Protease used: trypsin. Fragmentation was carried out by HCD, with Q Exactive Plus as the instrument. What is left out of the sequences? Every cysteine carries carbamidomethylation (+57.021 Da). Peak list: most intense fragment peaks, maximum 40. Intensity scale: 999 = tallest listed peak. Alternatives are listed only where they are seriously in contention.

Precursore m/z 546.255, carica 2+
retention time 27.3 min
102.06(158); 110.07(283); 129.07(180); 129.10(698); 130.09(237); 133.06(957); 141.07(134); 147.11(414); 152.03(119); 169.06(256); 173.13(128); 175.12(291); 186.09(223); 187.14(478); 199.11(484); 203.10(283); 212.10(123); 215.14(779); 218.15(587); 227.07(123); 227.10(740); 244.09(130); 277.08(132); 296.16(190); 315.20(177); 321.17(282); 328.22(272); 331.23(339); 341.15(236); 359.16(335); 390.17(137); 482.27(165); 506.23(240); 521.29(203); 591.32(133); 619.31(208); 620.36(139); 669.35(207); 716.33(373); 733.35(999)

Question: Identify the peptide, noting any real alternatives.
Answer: KTM(ox)EINPEN (0.99)

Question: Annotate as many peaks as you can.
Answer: 102.06 is imm. E, 133.06 is y1, 244.09 is y2-H2O, 341.15 is y3-H2O, 359.16 is y3, 390.17 is int. M(ox)EI, 506.23 is b4, 591.32 is a5, 619.31 is b5, 669.35 is b6-CH4SO, 716.33 is b6-NH3, 733.35 is b6